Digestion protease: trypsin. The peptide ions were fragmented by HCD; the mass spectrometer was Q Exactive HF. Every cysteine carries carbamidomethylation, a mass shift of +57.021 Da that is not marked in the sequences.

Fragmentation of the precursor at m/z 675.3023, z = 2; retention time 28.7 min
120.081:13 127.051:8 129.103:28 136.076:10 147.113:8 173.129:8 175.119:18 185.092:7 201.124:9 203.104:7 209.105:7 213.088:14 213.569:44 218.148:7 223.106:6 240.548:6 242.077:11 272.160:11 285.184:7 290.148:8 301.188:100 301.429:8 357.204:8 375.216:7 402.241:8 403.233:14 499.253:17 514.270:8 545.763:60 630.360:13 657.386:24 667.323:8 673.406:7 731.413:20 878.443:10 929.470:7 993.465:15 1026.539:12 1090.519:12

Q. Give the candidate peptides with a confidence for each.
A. GSDPDM(+15.99)TNLLDR (99%)

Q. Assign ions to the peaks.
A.
127.051 → b2-H2O
175.119 → y1
242.077 → b3-H2O
290.148 → y2
357.204 → y6-H2O++
403.233 → y3
545.763 → y9++
630.360 → y5
731.413 → y6
878.443 → y7
929.470 → y8-CH4SO
993.465 → y8
1090.519 → y9

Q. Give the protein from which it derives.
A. Carboxypeptidase B (cpb1, F1QJN9), residues 197 to 208.

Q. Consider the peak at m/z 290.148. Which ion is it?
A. The ion at m/z 290.148 is y2, corresponding to the last 2 residues (DR), charge 1+.